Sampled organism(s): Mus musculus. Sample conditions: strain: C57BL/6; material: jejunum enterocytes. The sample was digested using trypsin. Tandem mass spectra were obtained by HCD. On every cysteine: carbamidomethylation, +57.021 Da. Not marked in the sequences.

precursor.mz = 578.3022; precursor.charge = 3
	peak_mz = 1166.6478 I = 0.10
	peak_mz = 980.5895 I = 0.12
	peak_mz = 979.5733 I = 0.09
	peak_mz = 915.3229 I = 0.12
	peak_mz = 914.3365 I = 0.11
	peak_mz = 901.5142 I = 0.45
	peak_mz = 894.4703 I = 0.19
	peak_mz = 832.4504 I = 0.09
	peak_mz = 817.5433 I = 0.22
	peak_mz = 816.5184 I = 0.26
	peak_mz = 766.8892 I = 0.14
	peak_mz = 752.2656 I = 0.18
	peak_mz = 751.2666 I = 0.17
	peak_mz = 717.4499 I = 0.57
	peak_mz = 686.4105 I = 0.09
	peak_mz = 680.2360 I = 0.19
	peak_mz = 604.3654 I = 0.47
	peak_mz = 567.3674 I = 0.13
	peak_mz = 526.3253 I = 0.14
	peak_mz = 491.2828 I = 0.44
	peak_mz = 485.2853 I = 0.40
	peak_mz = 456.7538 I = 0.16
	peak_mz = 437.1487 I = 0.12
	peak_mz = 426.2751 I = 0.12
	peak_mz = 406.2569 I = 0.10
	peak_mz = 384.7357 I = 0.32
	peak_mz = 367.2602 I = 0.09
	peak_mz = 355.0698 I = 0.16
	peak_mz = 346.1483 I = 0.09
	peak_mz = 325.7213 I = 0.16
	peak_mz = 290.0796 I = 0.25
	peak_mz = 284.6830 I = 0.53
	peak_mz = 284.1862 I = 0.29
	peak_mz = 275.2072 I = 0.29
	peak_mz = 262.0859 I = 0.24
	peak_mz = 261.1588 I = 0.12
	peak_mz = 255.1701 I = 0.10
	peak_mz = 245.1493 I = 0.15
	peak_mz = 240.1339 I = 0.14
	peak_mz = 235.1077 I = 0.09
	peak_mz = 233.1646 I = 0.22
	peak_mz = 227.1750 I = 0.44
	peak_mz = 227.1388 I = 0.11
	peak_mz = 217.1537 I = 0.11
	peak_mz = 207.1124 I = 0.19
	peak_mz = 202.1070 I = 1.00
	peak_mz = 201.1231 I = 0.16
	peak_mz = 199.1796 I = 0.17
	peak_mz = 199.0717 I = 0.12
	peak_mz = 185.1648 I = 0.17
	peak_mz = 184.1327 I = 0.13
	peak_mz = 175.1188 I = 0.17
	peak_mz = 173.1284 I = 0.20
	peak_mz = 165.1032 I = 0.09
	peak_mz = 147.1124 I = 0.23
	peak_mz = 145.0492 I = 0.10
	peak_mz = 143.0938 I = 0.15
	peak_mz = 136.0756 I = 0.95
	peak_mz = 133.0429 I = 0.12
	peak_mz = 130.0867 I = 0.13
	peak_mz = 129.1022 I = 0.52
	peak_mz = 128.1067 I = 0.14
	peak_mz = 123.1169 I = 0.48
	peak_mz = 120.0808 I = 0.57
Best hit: VTSLEEELTDLRAEK
Confidence: toss-up
Observed mass: 1731.885 Da
Ions assigned:
129.1022  y1-H2O
130.0867  y1-NH3
147.1124  y1
173.1284  a2
201.1231  b2
485.2853  y4-H2O
766.8892  y13(2+)
832.4504  y7
Likely co-fragmented peptide: CEFQDAYVLLSEKK (3+), giving y2 275.2072, b2 290.0796, b3 437.1487, y4 491.2828, y5 604.3654, b5 680.2360, y6 717.4499, b6 751.2666, y7 816.5184, b7 914.3365